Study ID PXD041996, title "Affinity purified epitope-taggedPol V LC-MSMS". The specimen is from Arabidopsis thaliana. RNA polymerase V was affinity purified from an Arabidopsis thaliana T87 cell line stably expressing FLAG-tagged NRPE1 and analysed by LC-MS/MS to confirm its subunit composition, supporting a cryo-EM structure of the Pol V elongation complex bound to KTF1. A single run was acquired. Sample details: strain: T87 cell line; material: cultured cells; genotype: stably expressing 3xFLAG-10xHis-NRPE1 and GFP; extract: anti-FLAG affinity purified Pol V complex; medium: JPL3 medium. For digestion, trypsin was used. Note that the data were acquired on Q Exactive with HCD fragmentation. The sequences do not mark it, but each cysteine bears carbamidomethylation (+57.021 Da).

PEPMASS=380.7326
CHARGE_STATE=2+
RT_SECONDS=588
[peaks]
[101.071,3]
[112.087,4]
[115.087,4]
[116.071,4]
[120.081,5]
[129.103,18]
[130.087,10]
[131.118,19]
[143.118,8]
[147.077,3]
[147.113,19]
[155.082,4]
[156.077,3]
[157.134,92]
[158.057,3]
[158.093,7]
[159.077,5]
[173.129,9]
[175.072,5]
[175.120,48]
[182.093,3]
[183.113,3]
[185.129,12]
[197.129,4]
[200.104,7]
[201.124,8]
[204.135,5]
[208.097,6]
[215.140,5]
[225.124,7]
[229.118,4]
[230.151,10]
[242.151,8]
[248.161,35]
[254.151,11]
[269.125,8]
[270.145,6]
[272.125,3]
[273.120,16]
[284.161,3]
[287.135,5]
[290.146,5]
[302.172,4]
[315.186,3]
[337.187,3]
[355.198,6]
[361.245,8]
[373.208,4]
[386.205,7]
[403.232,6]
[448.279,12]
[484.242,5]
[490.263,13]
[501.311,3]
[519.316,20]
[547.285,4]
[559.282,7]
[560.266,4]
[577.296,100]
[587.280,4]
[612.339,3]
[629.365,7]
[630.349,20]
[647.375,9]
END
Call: IQASLTK 0.99
Mods: none
Calculated monoisotopic mass: 759.4491 Da
Error: +2.1 ppm
Share of listed intensity explained: 30%
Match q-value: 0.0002
Measured neutral mass: 759.451 Da
Fragment annotation:
147.113 y1
248.161 y2
361.245 y3
448.279 y4
519.316 y5
647.375 y6
242.151 b2
129.103 y1-H2O
130.087 y1-NH3
230.151 y2-H2O
629.365 y6-H2O
630.349 y6-NH3
315.186 y6-H2O^2
225.124 b2-NH3
269.125 internal QAS-H2O
284.161 internal SLT-H2O
287.135 internal QAS
302.172 internal SLT
373.208 internal ASLT
101.071 imm(Q)